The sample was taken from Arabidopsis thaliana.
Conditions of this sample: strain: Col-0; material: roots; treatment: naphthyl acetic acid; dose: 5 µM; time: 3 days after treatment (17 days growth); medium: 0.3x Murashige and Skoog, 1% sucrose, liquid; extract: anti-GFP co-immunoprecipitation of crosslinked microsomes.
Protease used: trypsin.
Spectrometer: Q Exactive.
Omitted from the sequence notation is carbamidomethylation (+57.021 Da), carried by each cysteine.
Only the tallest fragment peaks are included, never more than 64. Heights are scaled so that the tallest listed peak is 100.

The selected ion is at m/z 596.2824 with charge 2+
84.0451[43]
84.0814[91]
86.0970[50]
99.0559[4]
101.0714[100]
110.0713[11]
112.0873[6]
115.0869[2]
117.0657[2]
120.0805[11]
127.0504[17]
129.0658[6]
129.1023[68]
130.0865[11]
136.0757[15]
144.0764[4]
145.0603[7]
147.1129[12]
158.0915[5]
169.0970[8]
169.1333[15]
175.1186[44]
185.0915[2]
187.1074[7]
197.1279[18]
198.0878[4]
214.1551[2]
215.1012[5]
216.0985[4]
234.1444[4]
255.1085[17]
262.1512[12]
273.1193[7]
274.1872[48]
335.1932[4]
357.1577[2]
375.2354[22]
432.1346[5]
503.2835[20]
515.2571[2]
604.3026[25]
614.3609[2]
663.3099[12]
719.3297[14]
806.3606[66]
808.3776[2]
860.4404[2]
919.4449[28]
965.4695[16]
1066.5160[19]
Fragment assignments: 84.05 = Imm-Q-NH3, 86.10 = Imm-L/I, 101.07 = Imm-Q, 112.09 = Imm-R-NH3, 117.07 = a2, 127.05 = b2-H2O, 145.06 = b2, 158.09 = y1-NH3, 175.12 = y1, 255.11 = b3-H2O, 262.15 = y2, 273.12 = b3, 375.24 = y3, 432.13 = internal-SDND, 604.30 = y5, 719.33 = y6, 806.36 = y7, 919.44 = y8
Ranking: {"GSQLSDNDISR": 0.99}
Formula: C46H78N16O21 | Calculated monoisotopic mass: 1190.5527 Da | Precursor error: -2.1 ppm | Intensity explained: 52% | Backbone bonds with an ion: 8 of 10 | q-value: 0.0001 | Precursor neutral mass: 1190.550 Da | Order not shown by the fragments: G1-S2, N7-D8